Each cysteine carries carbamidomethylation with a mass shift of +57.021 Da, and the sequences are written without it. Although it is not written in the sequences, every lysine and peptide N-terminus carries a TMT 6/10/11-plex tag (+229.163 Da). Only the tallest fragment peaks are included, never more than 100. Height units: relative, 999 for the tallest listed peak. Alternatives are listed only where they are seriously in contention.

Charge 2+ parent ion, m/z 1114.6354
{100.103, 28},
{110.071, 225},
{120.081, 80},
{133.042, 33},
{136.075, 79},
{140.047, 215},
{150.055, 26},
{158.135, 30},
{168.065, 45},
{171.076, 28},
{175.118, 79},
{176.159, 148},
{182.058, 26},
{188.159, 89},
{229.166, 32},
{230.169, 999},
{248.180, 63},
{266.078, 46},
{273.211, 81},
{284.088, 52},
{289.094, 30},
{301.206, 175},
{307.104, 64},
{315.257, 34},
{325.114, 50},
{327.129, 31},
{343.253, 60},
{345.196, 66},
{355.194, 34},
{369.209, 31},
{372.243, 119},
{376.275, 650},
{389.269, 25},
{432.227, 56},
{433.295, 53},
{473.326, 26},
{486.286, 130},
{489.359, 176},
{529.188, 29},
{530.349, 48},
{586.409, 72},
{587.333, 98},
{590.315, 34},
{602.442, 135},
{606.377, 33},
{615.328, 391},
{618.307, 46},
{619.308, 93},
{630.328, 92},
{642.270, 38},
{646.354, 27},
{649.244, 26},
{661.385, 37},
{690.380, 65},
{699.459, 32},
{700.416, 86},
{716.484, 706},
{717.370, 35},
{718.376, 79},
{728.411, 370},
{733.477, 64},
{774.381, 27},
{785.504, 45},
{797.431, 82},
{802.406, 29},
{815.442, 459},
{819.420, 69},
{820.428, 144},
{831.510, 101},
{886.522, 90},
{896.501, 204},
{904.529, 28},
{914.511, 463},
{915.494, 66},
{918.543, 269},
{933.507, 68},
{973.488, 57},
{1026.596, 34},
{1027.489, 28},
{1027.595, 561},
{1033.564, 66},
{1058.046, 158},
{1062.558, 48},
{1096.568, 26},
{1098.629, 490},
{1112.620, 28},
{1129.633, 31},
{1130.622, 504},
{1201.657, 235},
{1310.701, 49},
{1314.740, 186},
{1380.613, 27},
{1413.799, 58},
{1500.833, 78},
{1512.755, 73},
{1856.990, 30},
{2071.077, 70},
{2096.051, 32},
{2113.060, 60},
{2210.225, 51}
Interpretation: AANELSVLAPDSN[Deamidated]NLLK
Estimated confidence: near certain, 99%
PTMs: deamidation on N13; Chemical formula: C92[13C]8H168N22[15N]2O32; Monoisotopic mass: 2227.2466 Da; Precursor error: +4.3 ppm; Backbone bonds with an ion: 16 of 16; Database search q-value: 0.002; Source protein: VWFA domain-containing protein (NEMVEDRAFT_v1g207953, A7S7E3); Location: 8671-8687; Taxon: Nematostella vectensis; Observed mass: 2227.256 Da; Residues the ladder does not order: none
Matched peaks: tag ion at 230.169 | a1 at 273.211 | b1 at 301.206 | b2 at 372.243 | y1 at 376.275 | b3 at 486.286 | y2 at 489.359 | internal PDSN[Deamidated]N at 529.188 | a4 at 587.333 | y3 at 602.442 | b4 at 615.328 | internal PDSN[Deamidated]NL at 642.270 | y4-NH3 at 699.459 | a5 at 700.416 | y4 at 716.484 | b5 at 728.411 | b6-H2O at 797.431 | b6 at 815.442 | y5 at 831.510 | b7-H2O at 896.501 | b7 at 914.511 | y6 at 918.543 | b8 at 1027.595 | y7 at 1033.564 | b9 at 1098.629 | y8-H2O at 1112.620 | y8 at 1130.622 | y9 at 1201.657 | b11 at 1310.701 | y10 at 1314.740 | y11 at 1413.799 | y12 at 1500.833 | b13 at 1512.755

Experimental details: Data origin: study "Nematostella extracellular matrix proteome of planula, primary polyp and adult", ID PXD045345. Taxonomy: Nematostella vectensis. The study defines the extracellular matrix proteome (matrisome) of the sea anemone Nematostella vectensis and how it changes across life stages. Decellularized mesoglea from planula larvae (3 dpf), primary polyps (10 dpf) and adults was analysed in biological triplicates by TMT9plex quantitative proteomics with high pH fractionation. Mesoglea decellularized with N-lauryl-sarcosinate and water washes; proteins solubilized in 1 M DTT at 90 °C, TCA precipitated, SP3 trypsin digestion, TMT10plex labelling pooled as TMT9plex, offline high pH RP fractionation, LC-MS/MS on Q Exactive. Sample details: material: decellularized mesoglea (extracellular matrix). Enzyme used for proteolysis: trypsin. Measured on Q Exactive.